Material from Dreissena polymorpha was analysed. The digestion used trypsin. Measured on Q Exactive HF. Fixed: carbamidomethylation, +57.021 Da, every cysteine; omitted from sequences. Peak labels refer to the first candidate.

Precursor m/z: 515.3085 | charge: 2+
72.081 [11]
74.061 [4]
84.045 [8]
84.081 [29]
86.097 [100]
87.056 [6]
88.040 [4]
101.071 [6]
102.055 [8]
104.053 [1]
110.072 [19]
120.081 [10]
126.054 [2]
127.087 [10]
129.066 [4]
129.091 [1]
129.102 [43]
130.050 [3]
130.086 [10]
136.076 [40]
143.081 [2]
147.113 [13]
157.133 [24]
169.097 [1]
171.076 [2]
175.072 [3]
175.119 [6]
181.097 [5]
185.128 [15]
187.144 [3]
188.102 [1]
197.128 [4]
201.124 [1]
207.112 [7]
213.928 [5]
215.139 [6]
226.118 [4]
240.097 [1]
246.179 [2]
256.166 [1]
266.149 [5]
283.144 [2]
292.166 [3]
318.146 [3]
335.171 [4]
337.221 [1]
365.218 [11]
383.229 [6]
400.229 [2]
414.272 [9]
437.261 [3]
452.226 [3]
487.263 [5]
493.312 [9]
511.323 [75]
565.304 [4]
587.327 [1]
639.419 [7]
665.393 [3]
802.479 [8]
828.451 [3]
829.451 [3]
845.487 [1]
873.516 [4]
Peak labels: nothing assigned
Candidate sequences: unknown